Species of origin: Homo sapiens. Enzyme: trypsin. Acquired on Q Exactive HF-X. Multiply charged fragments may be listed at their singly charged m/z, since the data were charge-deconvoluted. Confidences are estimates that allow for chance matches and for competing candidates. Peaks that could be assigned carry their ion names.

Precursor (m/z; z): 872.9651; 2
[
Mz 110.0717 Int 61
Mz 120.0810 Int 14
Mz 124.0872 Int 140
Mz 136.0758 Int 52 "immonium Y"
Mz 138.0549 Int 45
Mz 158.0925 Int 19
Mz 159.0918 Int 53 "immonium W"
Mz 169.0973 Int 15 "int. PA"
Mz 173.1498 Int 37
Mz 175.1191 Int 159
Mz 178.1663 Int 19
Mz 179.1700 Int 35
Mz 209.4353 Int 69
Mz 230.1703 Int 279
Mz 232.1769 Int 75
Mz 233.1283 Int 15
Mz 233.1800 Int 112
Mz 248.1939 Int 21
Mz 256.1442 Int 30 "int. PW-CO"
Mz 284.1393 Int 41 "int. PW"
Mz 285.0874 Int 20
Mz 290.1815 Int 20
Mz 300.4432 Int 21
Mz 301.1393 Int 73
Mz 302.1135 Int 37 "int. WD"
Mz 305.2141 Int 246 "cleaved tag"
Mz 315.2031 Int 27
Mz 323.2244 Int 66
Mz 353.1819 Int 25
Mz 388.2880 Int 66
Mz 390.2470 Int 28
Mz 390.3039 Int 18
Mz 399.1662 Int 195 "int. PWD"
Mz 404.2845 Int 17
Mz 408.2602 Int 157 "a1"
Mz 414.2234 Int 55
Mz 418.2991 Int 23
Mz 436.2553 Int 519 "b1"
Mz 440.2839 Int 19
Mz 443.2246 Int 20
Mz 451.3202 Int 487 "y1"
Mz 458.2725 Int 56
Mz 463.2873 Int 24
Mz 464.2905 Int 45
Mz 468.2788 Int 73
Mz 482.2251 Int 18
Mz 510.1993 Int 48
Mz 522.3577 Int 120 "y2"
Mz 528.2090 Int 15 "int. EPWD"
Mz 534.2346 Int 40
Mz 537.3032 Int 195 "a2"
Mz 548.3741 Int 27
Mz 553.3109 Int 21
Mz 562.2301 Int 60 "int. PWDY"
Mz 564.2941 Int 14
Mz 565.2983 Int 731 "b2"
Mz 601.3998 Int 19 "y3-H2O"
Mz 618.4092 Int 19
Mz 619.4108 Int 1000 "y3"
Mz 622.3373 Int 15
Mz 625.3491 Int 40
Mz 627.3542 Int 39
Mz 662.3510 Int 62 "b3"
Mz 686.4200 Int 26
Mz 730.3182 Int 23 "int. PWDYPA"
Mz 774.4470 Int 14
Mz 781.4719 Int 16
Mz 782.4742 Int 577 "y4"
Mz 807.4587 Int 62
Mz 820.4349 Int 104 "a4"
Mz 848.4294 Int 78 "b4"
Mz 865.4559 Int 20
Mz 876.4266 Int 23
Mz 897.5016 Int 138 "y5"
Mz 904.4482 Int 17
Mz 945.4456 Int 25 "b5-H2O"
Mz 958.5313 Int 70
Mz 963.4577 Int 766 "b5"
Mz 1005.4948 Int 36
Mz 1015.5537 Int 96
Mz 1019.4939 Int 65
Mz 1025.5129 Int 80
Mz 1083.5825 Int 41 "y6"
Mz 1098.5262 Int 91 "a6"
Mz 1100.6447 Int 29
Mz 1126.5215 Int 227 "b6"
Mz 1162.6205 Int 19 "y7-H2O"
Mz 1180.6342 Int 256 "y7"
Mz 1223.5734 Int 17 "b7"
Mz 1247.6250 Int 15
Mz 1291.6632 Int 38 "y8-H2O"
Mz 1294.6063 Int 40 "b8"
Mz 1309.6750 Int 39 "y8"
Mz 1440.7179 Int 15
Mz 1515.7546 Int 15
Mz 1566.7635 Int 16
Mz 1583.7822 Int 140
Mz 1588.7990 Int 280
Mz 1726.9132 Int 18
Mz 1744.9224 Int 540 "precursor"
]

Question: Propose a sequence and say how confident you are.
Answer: [+304.2071]-MEPWDYPAK[+304.2071]
Posterior probability: 99%

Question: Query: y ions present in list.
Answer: y1, y2, y3, y4, y5, y6, y7 and y8.

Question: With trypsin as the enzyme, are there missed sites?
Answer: No.

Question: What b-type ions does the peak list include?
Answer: b1, b2, b3, b4, b5, b6, b7 and b8.

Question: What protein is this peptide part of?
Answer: Small ribosomal subunit protein mS34 (MRPS34, P82930), residues 198 to 206.